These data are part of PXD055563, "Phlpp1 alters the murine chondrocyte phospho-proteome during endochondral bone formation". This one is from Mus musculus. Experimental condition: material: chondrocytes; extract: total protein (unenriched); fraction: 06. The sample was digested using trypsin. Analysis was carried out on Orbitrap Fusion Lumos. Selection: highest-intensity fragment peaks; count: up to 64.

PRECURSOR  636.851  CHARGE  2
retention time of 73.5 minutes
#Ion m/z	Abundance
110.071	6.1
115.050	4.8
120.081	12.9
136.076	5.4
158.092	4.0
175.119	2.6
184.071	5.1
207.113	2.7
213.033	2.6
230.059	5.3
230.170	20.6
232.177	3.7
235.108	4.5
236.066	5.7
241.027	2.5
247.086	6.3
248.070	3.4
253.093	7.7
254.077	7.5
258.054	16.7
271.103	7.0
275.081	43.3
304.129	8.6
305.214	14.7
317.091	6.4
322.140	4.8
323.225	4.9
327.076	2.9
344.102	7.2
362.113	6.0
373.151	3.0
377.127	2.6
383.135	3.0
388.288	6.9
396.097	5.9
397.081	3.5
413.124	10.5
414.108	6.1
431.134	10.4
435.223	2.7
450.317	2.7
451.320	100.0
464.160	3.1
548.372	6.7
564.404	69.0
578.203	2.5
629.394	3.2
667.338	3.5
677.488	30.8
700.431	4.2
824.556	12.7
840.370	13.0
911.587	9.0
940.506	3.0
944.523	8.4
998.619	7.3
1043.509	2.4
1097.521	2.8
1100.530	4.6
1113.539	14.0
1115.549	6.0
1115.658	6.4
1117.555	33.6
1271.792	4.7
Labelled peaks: 120.081 = Imm-F | 207.113 = internal SF-CO | 230.059 = internal C(cam)S-H2O | 235.108 = internal SF | 247.086 = a2 | 248.070 = internal C(cam)S | 258.054 = b2-NH3 | 275.081 = b2 | 304.129 = internal SSF-H2O | 305.214 = tag ion | 322.140 = internal SSF | 344.102 = b3-H2O | 362.113 = b3 | 431.134 = b4-H2O | 435.223 = internal SSFL | 451.320 = y1 | 564.404 = y2 | 578.203 = b5-H2O | 677.488 = y3 | 824.556 = y4 | 911.587 = y5 | 998.619 = y6
Best match: NC(cam)SSFLIK(tmtpro) (0.99)
Modifications: carbamidomethylation on C2 and a TMTpro tag on K8 | Molecular formula: C50[13C]7H94N12[15N]2O16S | Calculated mass: 1271.6868 Da | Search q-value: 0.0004 | Measured neutral mass: 1271.687 Da | Stretches of unproven order: N1-C2